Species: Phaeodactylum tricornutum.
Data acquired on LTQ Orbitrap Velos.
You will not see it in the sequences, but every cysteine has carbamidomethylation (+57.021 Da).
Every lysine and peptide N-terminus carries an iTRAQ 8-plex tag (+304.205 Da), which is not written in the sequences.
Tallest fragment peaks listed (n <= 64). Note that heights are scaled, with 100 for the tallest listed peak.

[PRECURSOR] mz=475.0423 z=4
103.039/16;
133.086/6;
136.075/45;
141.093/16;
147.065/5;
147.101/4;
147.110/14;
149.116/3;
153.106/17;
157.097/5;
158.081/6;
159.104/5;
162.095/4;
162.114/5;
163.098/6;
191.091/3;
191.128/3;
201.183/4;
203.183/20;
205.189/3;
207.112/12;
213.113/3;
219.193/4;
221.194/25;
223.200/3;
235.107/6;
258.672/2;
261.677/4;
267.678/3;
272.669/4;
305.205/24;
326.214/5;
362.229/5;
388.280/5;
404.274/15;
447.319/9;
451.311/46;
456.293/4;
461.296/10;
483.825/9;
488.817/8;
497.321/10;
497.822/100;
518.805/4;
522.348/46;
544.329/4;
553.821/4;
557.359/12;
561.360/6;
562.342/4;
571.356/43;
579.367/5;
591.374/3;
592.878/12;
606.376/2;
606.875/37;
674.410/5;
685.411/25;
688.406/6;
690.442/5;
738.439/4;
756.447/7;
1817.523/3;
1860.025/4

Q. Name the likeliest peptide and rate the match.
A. VGTKFAYAK
Probability correct: 99%

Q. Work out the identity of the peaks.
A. y1 +K (451.311), y2 +A (522.348), y2²⁺ (261.677), y3 +Y (685.411), y4 +A (756.447), b1 +V (404.274), b2 +G (461.296), b3 +T (562.342), b4²⁺ +K (497.822), b5²⁺ +F (571.356), b6²⁺ +A (606.875), b7²⁺ +Y (688.406), y8-H2O²⁺ (738.439), b3-H2O (544.329), b4-H2O²⁺ (488.817), int AY-CO (207.112), int AY (235.107), int GTK (591.374), imm Y (136.075), tag ion (305.205)

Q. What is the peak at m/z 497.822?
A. What appears at m/z 497.822 is b4²⁺, namely the first 4 residues (VGTK), charge 2+.

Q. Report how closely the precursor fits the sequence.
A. The calculated value is m/z 475.0473, and the resulting error is -10.5 ppm.

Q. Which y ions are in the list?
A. y1, y2, y3 and y4.